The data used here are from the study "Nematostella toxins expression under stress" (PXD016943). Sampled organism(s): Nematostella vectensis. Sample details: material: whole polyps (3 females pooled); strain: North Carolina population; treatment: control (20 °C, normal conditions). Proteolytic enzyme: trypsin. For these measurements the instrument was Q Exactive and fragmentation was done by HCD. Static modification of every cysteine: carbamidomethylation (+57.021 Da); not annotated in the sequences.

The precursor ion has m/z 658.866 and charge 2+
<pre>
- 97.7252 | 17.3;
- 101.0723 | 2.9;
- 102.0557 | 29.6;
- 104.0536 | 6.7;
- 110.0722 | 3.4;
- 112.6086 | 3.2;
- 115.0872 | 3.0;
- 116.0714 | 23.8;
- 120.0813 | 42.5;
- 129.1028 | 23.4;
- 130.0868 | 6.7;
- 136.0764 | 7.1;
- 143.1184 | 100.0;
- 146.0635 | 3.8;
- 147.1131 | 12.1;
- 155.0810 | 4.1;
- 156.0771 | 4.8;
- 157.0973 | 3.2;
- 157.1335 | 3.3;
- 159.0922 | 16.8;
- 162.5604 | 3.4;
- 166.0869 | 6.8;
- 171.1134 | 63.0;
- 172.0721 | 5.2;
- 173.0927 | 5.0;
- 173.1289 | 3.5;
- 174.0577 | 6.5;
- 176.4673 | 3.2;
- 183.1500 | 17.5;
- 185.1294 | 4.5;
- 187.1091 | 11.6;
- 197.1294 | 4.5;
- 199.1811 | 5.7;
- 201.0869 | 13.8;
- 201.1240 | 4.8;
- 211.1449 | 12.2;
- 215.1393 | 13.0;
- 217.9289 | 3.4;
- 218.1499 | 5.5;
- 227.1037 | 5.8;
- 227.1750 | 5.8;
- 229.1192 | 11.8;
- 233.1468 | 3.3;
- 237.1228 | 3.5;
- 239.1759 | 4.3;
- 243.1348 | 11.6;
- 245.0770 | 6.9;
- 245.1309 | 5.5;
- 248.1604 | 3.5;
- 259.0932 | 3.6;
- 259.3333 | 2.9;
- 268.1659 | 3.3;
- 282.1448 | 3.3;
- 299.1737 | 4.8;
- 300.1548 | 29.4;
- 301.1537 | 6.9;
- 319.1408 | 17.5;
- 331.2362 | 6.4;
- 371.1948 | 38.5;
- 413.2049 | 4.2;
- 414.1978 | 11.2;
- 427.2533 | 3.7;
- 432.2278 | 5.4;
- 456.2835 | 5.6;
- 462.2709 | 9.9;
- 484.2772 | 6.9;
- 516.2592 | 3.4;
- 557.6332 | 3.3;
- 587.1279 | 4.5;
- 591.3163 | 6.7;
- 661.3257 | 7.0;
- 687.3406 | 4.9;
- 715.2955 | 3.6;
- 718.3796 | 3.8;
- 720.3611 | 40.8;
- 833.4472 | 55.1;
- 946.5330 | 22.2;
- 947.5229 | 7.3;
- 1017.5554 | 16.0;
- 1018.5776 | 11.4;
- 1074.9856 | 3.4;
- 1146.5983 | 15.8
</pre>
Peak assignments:
102.0557 → imm E
104.0536 → imm M
129.1028 → y1-18
130.0868 → y1-17
143.1184 → a2
147.1131 → y1
157.1335 → AI-28 internal
171.1134 → b2
173.0927 → EA-28 internal
185.1294 → AI internal
199.1811 → II-28 internal
201.0869 → EA internal
201.1240 → y2-17
215.1393 → IE-28 internal
218.1499 → y2
227.1750 → II internal
243.1348 → IE internal
245.1309 → ML internal
259.0932 → EE internal
282.1448 → b3-18
300.1548 → b3
331.2362 → y3
371.1948 → b4
427.2533 → IEAI internal
456.2835 → a5
462.2709 → y4
484.2772 → b5
591.3163 → y5
720.3611 → y6
833.4472 → y7
946.5330 → y8
1017.5554 → y9
1146.5983 → y10
Peptide call: GIEAIIEEMLAK
Certainty: 99%
Molecular formula: C58H101N13O19S | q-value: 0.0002 | Protein's organism: Nematostella vectensis | Neutral mass: 1315.717 Da | Order taken from the database: G1-I2